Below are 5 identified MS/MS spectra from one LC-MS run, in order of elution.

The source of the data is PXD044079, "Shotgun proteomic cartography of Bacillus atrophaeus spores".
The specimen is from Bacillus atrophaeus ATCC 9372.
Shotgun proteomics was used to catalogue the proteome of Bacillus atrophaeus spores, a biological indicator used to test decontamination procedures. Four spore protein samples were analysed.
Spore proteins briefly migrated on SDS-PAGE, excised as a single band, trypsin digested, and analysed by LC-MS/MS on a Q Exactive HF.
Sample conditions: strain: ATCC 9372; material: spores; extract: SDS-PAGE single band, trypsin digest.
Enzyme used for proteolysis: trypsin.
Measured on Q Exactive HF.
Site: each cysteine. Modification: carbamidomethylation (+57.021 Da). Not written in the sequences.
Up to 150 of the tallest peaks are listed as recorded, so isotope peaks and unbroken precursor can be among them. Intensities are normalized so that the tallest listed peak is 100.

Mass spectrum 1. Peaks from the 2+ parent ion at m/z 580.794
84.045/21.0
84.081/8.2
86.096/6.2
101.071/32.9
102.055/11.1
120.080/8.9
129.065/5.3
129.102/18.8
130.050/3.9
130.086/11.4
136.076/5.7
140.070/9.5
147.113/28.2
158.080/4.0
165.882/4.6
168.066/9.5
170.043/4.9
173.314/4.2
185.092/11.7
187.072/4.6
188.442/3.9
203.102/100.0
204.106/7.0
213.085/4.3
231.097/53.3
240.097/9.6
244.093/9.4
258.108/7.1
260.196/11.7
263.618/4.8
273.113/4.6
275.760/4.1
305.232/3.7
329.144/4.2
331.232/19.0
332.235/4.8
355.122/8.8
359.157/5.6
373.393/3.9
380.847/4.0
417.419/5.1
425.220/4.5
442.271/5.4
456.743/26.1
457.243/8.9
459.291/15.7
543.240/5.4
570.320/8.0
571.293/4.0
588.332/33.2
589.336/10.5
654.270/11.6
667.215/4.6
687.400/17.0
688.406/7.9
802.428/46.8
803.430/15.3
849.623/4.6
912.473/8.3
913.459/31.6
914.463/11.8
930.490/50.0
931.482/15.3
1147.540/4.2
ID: TEQDVEQALK
Confidence: 0.99
Elemental formula: C48H81N13O20 | Calculated monoisotopic mass: 1159.5721 Da
Annotation:
84.045,immonium E-H2O
84.081,immonium K-NH3
86.096,immonium L/I
101.071,immonium Q
102.055,immonium E
129.102,y1-H2O
130.086,y1-NH3
147.113,y1
203.102,a2
204.106,a2 isotope
213.085,b2-H2O
231.097,b2
240.097,internal EQ-H2O
244.093,internal QD
258.108,internal EQ
260.196,y2
329.144,internal EQA
331.232,y3
332.235,y3 isotope
359.157,b3
442.271,y4-NH3
456.743,y8-H2O++
457.243,y8-H2O++ isotope
459.291,y4
570.320,y5-H2O
588.332,y5
589.336,y5 isotope
687.400,y6
688.406,y6 isotope
802.428,y7
803.430,y7 isotope
912.473,y8-H2O
913.459,y8-NH3
914.463,y8-NH3 isotope
930.490,y8

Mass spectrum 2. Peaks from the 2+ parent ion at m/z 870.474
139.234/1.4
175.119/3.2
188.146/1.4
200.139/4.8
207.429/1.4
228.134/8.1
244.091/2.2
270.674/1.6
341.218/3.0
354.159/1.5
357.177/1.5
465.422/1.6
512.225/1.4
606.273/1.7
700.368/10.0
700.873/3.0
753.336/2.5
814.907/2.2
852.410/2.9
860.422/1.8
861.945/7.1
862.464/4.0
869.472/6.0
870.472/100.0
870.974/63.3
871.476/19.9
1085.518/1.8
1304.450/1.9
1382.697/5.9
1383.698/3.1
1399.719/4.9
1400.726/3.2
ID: NLIPTVIEQTNRGER
Confidence: 0.90
Elemental formula: C73H126N24O25 | Calculated monoisotopic mass: 1738.9326 Da
Annotation:
175.119,y1
200.139,a2
228.134,b2
341.218,b3
700.368,y12++
700.873,y12++ isotope
870.472,parent++
870.974,parent++ isotope
871.476,parent++ 2nd isotope
1382.697,y12-NH3
1383.698,y12-NH3 isotope
1399.719,y12
1400.726,y12 isotope

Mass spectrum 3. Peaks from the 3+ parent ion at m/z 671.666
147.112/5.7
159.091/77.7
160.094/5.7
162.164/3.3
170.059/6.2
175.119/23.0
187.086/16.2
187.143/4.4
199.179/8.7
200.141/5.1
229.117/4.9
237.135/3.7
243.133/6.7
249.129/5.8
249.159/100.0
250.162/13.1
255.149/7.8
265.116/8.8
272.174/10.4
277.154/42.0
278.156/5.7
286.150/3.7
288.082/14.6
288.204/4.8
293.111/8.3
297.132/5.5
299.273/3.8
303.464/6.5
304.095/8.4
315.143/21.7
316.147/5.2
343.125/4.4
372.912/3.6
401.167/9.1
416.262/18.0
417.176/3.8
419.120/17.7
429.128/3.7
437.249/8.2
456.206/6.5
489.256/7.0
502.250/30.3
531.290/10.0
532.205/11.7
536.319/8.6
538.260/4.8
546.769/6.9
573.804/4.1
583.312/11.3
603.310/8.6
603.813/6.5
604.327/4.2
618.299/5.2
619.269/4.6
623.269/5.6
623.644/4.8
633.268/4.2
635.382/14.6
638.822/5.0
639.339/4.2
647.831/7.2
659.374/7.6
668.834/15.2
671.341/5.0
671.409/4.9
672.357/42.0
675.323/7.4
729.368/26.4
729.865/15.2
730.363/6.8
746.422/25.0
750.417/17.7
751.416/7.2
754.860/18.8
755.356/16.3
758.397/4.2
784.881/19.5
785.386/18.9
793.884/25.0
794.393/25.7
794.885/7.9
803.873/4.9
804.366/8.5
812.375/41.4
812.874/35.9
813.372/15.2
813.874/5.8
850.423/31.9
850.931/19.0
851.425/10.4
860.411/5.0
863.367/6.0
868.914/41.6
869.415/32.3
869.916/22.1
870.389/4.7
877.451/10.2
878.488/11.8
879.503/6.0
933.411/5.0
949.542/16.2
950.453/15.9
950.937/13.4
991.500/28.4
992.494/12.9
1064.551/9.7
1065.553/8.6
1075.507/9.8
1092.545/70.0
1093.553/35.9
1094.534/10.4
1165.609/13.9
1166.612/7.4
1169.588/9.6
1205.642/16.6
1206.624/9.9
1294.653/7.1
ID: IYIDGDMITNMSKDQLR
Confidence: 0.99
Elemental formula: C85H141N23O29S2 | Calculated monoisotopic mass: 2011.9707 Da
Annotation:
175.119,y1
229.117,internal ID
249.159,a2
250.162,a2 isotope
277.154,b2
278.156,b2 isotope
288.082,internal DGD
288.204,y2
304.095,internal GDM
401.167,internal IDGD
416.262,y3
417.176,internal GDMI
419.120,internal DGDM
531.290,y4
538.260,y9-NH3++
546.769,y9++
603.310,y10++
603.813,y10++ isotope
659.374,y5
668.834,y11++
746.422,y6
754.860,y13++
755.356,y13++ isotope
803.873,y14-NH3++
812.375,y14++
812.874,y14++ isotope
813.372,y14++ 2nd isotope
813.874,y14++ 3rd isotope
860.411,y15-NH3++
868.914,y15++
869.415,y15++ isotope
869.916,y15++ 2nd isotope
877.451,y7
950.453,y16++
991.500,y8
1075.507,y9-NH3
1092.545,y9
1093.553,y9 isotope
1205.642,y10
Probable co-eluting peptide: GAWLEYETDAKDVVYVR/3 at m/z 672.00, with b3 315.143, y3 437.249, y4 536.319, y5 635.382, y6 750.417, y8 949.542, y11 1294.653

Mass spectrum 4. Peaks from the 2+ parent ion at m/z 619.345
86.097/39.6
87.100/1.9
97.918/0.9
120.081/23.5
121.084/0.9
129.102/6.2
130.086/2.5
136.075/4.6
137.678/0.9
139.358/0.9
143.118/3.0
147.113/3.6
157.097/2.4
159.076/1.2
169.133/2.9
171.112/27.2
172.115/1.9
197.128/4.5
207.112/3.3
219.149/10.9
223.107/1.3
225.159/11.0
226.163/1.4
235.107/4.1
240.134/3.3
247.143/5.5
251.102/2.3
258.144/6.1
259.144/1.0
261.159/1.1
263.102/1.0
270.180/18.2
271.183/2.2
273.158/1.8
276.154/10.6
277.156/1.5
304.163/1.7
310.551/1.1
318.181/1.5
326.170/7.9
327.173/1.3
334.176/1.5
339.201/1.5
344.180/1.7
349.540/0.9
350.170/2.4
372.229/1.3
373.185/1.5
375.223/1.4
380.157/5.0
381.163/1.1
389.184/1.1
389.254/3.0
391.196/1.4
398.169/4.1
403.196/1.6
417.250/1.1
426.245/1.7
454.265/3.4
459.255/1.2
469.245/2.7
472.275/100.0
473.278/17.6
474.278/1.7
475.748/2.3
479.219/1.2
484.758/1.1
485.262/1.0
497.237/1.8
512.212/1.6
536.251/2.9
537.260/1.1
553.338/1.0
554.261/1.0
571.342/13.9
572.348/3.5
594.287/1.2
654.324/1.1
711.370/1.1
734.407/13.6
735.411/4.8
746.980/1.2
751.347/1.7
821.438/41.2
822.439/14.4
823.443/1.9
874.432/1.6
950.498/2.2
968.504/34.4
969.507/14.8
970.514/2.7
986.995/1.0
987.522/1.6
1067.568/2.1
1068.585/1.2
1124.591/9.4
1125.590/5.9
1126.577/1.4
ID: IGVFSYVPVEK
Confidence: 0.99
Elemental formula: C60H92N12O16 | Calculated monoisotopic mass: 1236.6754 Da
Annotation:
86.097,immonium L/I
87.100,immonium L/I isotope
120.081,immonium F
121.084,immonium F isotope
129.102,y1-H2O
130.086,y1-NH3
136.075,immonium Y
143.118,a2
147.113,y1
157.097,internal GV
169.133,internal VP-CO
171.112,b2
172.115,b2 isotope
197.128,internal VP
207.112,internal FS-CO
219.149,internal VF-CO
223.107,internal SY-CO
235.107,internal FS
247.143,internal VF
251.102,internal SY
258.144,y2-H2O
270.180,b3
271.183,b3 isotope
276.154,y2
277.156,y2 isotope
304.163,internal GVF
326.170,internal PVE
327.173,internal PVE isotope
334.176,internal VFS
350.170,internal SYV
375.223,y3
380.157,internal FSY-H2O
381.163,internal FSY-H2O isotope
389.254,a4
391.196,internal GVFS
398.169,internal FSY
417.250,b4
454.265,y4-H2O
459.255,internal YVPV
472.275,y4
473.278,y4 isotope
474.278,y4 2nd isotope
475.748,y8-H2O++
484.758,y8++
485.262,y8++ isotope
497.237,internal VFSY
553.338,y5-H2O
571.342,y5
572.348,y5 isotope
734.407,y6
735.411,y6 isotope
821.438,y7
822.439,y7 isotope
823.443,y7 2nd isotope
950.498,y8-H2O
968.504,y8
969.507,y8 isotope
970.514,y8 2nd isotope
1067.568,y9
1124.591,y10
1125.590,y10 isotope

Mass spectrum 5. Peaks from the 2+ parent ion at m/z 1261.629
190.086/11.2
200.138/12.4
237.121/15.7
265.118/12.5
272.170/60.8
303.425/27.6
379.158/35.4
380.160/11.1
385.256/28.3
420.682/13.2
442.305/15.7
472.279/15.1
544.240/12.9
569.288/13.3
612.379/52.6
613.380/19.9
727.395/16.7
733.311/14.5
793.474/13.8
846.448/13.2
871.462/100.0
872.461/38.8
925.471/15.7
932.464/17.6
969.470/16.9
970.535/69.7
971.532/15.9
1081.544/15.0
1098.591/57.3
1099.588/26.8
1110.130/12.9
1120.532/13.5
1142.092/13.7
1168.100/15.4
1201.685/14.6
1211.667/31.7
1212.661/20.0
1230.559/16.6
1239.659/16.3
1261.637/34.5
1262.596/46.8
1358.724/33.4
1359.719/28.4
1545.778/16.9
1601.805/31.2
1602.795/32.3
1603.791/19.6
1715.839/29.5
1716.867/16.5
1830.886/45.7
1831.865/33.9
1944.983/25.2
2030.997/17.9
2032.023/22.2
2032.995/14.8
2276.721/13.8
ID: TYNLSLDNGGEFLQVGSDGGLLPR
Confidence: 0.99
Elemental formula: C110H172N30O38 | Calculated monoisotopic mass: 2521.2449 Da
Annotation:
237.121,a2
265.118,b2
272.170,y2
379.158,b3
380.160,b3 isotope
385.256,y3
612.379,y6
613.380,y6 isotope
727.395,y7
871.462,y9
872.461,y9 isotope
970.535,y10
971.532,y10 isotope
1081.544,y11-NH3
1098.591,y11
1099.588,y11 isotope
1211.667,y12
1212.661,y12 isotope
1358.724,y13
1359.719,y13 isotope
1601.805,y16
1602.795,y16 isotope
1603.791,y16 2nd isotope
1715.839,y17
1830.886,y18
2030.997,y20